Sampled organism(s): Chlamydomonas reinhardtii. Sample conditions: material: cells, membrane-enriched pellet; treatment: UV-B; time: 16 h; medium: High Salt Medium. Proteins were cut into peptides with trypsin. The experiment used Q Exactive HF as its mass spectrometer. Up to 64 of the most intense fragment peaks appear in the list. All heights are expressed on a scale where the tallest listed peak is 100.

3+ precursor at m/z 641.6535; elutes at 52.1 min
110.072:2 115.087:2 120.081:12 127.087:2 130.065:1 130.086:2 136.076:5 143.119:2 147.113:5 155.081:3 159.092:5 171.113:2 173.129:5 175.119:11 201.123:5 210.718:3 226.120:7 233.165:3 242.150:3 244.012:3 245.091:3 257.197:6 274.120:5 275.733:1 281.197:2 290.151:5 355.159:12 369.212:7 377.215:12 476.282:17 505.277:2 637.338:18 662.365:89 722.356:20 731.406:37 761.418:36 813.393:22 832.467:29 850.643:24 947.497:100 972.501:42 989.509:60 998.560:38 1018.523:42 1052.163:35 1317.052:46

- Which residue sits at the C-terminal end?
  Arginine, R.

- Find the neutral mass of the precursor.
  Using (m/z − 1.00728) × 3, the mass is 1921.939 Da.

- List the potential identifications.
  1. LQNM(+15.99)GFTPAGEVWVTTR (confident)

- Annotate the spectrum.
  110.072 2 ?
115.087 2 ?
120.081 12 Imm-F
127.087 2 ?
130.065 1 ?
130.086 2 ?
136.076 5 ?
143.119 2 ?
147.113 5 ?
155.081 3 ?
159.092 5 Imm-W
171.113 2 ?
173.129 5 int(VT-CO)
175.119 11 y1
201.123 5 int(VT)
210.718 3 ?
226.120 7 int(PAG)
233.165 3 ?
242.150 3 b2
244.012 3 ?
245.091 3 ?
257.197 6 ?
274.120 5 ?
275.733 1 ?
281.197 2 ?
290.151 5 ?
355.159 12 int(PAGE)
369.212 7 ?
377.215 12 y3
476.282 17 y4
505.277 2 ?
637.338 18 ?
662.365 89 y5
722.356 20 ?
731.406 37 ?
761.418 36 ?
813.393 22 ?
832.467 29 ?
850.643 24 ?
947.497 100 y8
972.501 42 ?
989.509 60 ?
998.560 38 ?
1018.523 42 y9
1052.163 35 ?
1317.052 46 ?

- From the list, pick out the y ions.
  y1, y3, y4, y5, y8 and y9.

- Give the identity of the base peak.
  Ion: y8. m/z: 947.497. Corresponds to the last 8 residues (GEVWVTTR), charge 1+.

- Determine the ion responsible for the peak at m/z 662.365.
  m/z 662.365 is due to y5, that is, the last 5 residues (WVTTR), charge 1+.